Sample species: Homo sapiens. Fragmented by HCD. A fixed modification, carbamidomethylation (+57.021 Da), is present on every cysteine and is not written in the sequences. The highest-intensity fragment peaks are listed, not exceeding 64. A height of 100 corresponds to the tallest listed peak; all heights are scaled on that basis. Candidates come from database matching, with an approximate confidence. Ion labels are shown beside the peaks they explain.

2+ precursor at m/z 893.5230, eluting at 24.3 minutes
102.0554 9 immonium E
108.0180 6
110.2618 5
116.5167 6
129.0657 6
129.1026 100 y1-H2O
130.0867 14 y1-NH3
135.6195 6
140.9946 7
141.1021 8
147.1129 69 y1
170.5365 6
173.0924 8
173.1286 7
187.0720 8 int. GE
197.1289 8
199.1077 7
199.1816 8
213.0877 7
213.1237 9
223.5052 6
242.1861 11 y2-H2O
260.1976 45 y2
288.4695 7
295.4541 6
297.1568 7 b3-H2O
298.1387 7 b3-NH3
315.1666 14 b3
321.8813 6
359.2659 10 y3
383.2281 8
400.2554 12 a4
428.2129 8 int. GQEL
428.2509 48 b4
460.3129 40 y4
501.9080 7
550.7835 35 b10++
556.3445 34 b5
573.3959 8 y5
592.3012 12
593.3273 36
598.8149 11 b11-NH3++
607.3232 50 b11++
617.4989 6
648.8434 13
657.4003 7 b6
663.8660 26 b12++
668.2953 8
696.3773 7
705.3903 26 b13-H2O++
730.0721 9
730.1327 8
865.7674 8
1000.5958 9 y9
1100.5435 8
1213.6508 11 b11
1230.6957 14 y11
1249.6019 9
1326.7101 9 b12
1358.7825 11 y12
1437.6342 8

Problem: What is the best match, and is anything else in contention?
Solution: KGEIKTEGQELITVIK
Confidence in the match: confident

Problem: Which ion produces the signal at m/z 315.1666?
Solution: The peak at m/z 315.1666 belongs to b3, i.e. the first 3 residues (KGE), charge 1+.

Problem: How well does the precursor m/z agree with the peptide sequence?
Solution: The error is +3.7 ppm relative to the theoretical m/z of 893.5197.

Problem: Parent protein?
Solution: Interferon gamma receptor 1 (IFNGR1, P15260), residues 435 to 450.